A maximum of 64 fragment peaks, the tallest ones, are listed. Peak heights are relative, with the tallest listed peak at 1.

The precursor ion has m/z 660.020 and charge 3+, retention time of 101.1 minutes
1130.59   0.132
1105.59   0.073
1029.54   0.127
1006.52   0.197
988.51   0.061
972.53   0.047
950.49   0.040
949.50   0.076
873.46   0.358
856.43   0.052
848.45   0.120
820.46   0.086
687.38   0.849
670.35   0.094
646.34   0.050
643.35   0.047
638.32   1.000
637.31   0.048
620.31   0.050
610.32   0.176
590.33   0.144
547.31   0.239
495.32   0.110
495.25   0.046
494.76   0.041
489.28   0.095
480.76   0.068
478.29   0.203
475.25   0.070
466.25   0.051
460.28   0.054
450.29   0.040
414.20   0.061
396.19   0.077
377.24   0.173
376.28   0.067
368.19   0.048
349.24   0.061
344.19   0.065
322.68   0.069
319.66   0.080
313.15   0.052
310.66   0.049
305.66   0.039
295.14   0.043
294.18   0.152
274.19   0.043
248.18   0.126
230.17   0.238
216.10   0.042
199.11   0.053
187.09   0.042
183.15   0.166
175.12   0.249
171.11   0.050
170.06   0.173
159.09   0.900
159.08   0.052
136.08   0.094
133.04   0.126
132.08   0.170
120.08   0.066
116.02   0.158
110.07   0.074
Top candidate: [TMT6plex]-FTC[Carbamidomethyl]PLTGVWPTNTVR, probability 99%
Modified residues: a TMT 6/10/11-plex tag on the N-terminus and carbamidomethylation on C3
Elemental formula: C87[13C]4H141N22[15N]O24S
Explained intensity: 72%
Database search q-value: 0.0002
Source protein: Beta-2-glycoprotein 1 (APOH, P33703)
Position in protein: 64-78
Species: Canis lupus
Residues whose order the peaks leave open: P4-L5, N12-T13
Assignments: 175.12 is y1, 274.19 is y2, 489.28 is y4, 590.33 is y5, 687.38 is y6, 344.19 is y6^2, 873.46 is y7, 972.53 is y8, 1029.54 is y9, 1130.59 is y10, 377.24 is b1, 478.29 is b2, 638.32 is b3, 848.45 is b5, 949.50 is b6, 1006.52 is b7, 1105.59 is b8, 670.35 is y6-NH3, 856.43 is y7-NH3, 460.28 is b2-H2O, 620.31 is b3-H2O, 988.51 is b7-H2O, 349.24 is a1, 450.29 is a2, 610.32 is a3, 820.46 is a5, 159.08 is internal TG, 171.11 is internal PT-CO, 199.11 is internal PT, 216.10 is internal TN, 295.14 is internal PTN-H2O, 313.15 is internal PTN, 414.20 is internal PTNT, 120.08 is Imm-F, 133.04 is Imm-C(cam), 159.09 is Imm-W, 230.17 is intact tag

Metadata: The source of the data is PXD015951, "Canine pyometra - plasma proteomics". Species: Canis lupus familiaris. Experimental condition: material: blood plasma. Digestion protease: trypsin. Source instrument: Q Exactive Plus.